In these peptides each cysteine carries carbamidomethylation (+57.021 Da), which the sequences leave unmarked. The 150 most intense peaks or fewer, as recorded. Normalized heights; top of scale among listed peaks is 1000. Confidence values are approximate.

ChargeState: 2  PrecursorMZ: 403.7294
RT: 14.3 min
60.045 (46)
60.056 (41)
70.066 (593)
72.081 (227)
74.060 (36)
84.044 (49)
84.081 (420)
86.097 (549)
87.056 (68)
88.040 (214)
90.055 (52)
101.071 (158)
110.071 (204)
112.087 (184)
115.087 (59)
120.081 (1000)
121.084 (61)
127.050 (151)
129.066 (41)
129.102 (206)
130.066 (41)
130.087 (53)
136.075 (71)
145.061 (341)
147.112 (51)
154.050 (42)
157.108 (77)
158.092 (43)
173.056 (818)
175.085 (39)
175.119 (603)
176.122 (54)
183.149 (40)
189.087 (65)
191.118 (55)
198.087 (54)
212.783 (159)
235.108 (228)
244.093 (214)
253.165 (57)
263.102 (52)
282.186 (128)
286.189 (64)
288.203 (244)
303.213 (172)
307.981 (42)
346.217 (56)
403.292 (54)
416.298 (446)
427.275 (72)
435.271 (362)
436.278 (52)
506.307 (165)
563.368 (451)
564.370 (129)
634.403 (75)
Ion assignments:
ion	m/z
imm. K-NH3	84.081
imm. L/I	86.097
a1	88.040
int. GA-CO	101.071
imm. R-NH3	112.087
imm. F	120.081
imm. F 13C	121.084
int. GA	129.066
y1-H2O	129.102
y1-NH3	130.087
a2	145.061
y1	147.112
b2	173.056
b3	244.093
y4++	282.186
y2-NH3	286.189
y2	303.213
y6++	346.217
y3	416.298
y4	563.368
y4 13C	564.370
y5	634.403
Proposed peptide: DGAFIRK
Confidence: very high, 99%
Mods: none; Elemental formula: C36H59N11O10; Matched intensity: 58%; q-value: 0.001; From protein: Pyruvate dehydrogenase E1 component (SAMN04488557_0381, A0A1I7MUY2); Observed mass: 805.444 Da; Order not shown by the fragments: none

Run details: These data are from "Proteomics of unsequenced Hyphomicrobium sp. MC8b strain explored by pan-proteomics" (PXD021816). Source organism: Hyphomicrobium sp. MC8b. Recorded for this sample: strain: MC8b; material: cells; medium: mineral minimal medium; time: exponential phase; genome: PRJEB40967. Digestion of the proteins employed trypsin. The mass spectrometer was Q Exactive HF.